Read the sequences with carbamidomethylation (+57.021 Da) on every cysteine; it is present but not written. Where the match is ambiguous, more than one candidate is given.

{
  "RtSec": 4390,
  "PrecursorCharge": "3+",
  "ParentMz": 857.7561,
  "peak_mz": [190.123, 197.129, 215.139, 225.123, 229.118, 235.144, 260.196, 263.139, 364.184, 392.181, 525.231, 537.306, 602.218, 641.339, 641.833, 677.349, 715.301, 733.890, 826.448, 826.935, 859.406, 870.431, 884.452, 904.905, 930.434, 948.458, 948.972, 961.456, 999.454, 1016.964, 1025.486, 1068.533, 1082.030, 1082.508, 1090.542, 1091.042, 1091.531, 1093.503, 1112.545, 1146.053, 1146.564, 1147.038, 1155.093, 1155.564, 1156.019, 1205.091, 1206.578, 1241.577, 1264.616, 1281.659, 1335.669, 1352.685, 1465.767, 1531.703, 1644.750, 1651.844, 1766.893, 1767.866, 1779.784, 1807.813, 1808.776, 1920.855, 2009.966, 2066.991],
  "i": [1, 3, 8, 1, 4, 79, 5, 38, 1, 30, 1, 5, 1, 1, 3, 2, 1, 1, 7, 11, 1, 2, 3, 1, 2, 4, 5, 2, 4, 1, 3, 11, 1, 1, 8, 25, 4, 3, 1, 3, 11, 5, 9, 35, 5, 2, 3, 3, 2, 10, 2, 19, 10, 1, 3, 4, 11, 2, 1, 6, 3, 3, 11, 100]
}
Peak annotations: 260.196: y2 +IK, 537.306: y4 +NY, 870.431: y7 +GFE, 1068.533: y9 +PT, 1281.659: y11 +GR, 641.339: y11^2+, 1352.685: y12 +A, 1465.767: y13 +L, 1651.844: y14 +W, 826.448: y14^2+, 1766.893: y15 +D, 948.458: y16^2+ +E, 2009.966: y17 +N, 2066.991: y18 +G, 1090.542: y19^2+ +I, 263.139: b2 +YV, 392.181: b3 +E, 1264.616: y11-NH3, 1335.669: y12-NH3, 1025.486: y18-NH3^2+, 1082.030: y19-NH3^2+, 1146.053: y20-H2O^2+, 1146.564: y20-NH3^2+, 235.144: a2, 364.184: a3, 229.118: internal VE
Candidates:
* YVEIGNEDWLAGRPTGFENYIK | 0.99
Modified residues: none
Formula: C118H171N29O36
Theoretical neutral mass: 2570.2442 Da
Mass error: +0.9 ppm
Share of listed intensity explained: 69%
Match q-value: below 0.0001
Protein: non-reducing end alpha-L-arabinofuranosidase (SMACR_03542, A0A8S9A4T6)
Protein positions: 374-395
Stretches of unproven order: Y1-V2, G12-R13, P14-T15, G16-E18, N19-Y20, I21-K22

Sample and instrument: Species: Sordaria macrospora. Conditions of this sample: strain: R19027 (wild type); genotype: wild type; genome: PRJNA391581; material: mycelium; time: 7 days; medium: BMM liquid medium; method: trypsin digestion, pH 8. Digestion enzyme: trypsin.